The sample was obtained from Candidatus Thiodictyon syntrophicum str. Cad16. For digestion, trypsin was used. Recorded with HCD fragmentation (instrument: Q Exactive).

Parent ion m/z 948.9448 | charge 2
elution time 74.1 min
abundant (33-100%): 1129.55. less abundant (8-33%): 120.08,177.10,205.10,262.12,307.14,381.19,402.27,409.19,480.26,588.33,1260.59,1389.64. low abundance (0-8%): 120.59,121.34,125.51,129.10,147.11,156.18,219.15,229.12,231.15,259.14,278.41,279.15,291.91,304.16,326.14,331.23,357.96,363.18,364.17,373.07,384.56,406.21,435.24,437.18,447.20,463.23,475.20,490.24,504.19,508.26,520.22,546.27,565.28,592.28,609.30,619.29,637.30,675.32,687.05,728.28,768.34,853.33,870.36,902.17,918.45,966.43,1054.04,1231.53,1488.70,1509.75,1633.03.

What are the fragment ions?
{"y1 +K": 147.11, "y3 +AI": 331.23, "y4 +A": 402.27, "y6 +AD": 588.33, "y9 +NSE": 918.45, "y11 +PN": 1129.55, "y11++": 565.28, "y12 +M": 1260.59, "y13 +E": 1389.64, "y14 +V": 1488.70, "b2 +GF": 205.10, "b3 +G": 262.12, "b4 +F": 409.19, "b5 +V": 508.26, "b6 +E": 637.30, "b7 +M": 768.34, "y1-H2O": 129.10, "b6-H2O": 619.29, "a2": 177.10, "a4": 381.19, "a5": 480.26, "a6": 609.30, "int. VE": 229.12, "int. GFV": 304.16, "int. PNN": 326.14, "immonium F": 120.08}

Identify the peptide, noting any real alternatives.
GFGFVEMPNNSEADAAIK
ID confidence: secure, 99%

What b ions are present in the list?
b2, b3, b4, b5, b6 and b7.

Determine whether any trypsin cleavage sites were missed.
No missed cleavages.

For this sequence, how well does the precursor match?
The deviation from the calculated m/z of 948.9435 is +1.4 ppm.